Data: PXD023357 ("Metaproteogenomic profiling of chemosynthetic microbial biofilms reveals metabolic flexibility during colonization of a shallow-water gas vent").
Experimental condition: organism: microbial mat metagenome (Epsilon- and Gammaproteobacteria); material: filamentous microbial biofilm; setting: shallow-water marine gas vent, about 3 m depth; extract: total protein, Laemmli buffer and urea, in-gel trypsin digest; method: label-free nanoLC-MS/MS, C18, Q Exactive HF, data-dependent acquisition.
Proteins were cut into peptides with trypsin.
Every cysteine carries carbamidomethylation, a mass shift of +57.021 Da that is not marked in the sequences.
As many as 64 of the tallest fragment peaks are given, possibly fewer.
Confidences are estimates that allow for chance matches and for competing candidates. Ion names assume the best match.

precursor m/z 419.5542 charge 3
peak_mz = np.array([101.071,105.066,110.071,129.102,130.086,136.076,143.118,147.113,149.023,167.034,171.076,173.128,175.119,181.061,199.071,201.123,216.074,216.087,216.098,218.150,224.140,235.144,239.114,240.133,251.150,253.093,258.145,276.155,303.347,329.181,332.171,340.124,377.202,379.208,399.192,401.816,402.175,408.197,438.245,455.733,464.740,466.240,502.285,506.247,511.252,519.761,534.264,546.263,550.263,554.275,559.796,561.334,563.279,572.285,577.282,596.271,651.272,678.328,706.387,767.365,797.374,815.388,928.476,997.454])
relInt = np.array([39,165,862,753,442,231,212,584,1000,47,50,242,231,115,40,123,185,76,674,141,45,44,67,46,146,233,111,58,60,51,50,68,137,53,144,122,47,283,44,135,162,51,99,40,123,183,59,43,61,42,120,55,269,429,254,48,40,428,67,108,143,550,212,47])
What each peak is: 101.071 = immonium Q, 110.071 = immonium H, 129.102 = y1-H2O+, 130.086 = y1-NH3+, 147.113 = y1+, 173.128 = a2+, 201.123 = b2+, 216.098 = SQ internal, 239.114 = HT internal, 251.150 = LH internal, 258.145 = y2-H2O+, 276.155 = y2+, 329.181 = b3+, 377.202 = y3+, 379.208 = QLH internal, 399.192 = y7-H2O++, 408.197 = y7++, 455.733 = y8-H2O++, 464.740 = y8++, 466.240 = SQLH internal, 506.247 = y4+, 519.761 = y9-H2O++, 563.279 = y10-H2O++, 572.285 = y10++, 577.282 = y5+, 678.328 = y6+, 797.374 = y7-H2O+, 815.388 = y7+, 928.476 = y8+
Likeliest peptide: LSQLHTAETEK
Confidence in the match: 99%
Formula: C53H89N15O20 | Calculated monoisotopic mass: 1255.6408 Da | Error: -0.0 ppm | Matched intensity: 65% | Backbone bonds with an ion: 10 of 10 | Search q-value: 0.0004 | Order not fixed by the main ion series: none